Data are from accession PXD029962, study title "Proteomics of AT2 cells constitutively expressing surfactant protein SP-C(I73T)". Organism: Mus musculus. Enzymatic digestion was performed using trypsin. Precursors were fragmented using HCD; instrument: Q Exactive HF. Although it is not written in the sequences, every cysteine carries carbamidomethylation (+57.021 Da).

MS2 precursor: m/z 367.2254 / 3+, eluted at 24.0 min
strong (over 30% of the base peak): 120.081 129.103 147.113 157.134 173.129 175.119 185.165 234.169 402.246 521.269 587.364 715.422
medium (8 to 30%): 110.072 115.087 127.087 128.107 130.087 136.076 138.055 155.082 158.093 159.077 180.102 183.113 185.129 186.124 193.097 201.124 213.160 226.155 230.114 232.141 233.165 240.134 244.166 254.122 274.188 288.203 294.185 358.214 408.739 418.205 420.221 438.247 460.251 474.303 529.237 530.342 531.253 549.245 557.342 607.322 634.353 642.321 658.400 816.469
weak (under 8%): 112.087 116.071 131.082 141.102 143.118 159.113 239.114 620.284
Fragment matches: 175.119 is y1 +R; 232.141 is y2 +G; 402.246 is y4 +GI; 530.342 is y5 +K; 587.364 is y6 +G; 294.185 is y6^2; 658.400 is y7 +A; 715.422 is y8 +G; 358.214 is y8^2; 816.469 is y9 +T; 408.739 is y9^2; 185.129 is b2 +AL; 158.093 is y1-17; 157.134 is a2; 230.114 is TGA internal; 112.087 is R-17 immonium
Interpretation: ALVTGAGKGIGR, probability 99%
PTMs: none
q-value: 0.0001
Observed mass: 1098.654 Da
Stretches of unproven order: A1-L2, G9-I10